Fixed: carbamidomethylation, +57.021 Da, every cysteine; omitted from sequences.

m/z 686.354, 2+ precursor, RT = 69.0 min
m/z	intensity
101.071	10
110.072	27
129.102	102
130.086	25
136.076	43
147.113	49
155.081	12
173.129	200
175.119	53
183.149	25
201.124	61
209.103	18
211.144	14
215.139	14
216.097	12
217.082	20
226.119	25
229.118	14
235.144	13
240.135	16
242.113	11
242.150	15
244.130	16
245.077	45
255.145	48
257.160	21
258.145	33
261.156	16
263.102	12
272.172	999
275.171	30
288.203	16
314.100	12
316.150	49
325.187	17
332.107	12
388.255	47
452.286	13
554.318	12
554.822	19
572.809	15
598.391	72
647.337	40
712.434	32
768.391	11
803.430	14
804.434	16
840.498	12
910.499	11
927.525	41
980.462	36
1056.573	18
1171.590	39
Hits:
1. SLDESQNPILQK: 90%
Molecular formula: C58H98N16O22
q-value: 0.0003
Order not fixed by the main ion series: S1-L2, P8-I9
Fragment assignments: 101.071 (Q immonium); 129.102 (y1-H2O); 130.086 (y1-NH3); 147.113 (y1); 173.129 (a2); 201.124 (b2); 257.160 (y2-H2O); 258.145 (y2-NH3); 275.171 (y2); 314.100 (internal DES-H2O); 316.150 (b3); 325.187 (internal NPI); 332.107 (internal DES); 388.255 (y3); 452.286 (internal PILQ); 598.391 (y5); 712.434 (y6); 840.498 (y7); 910.499 (y8-NH3); 927.525 (y8); 1056.573 (y9); 1171.590 (y10)

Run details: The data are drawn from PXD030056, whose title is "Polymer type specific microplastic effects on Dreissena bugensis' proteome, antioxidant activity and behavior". Organism: Dreissena rostriformis bugensis. Conditions of this sample: material: digestive gland. Digestion protease: trypsin. The mass spectrometer was Q Exactive HF-X.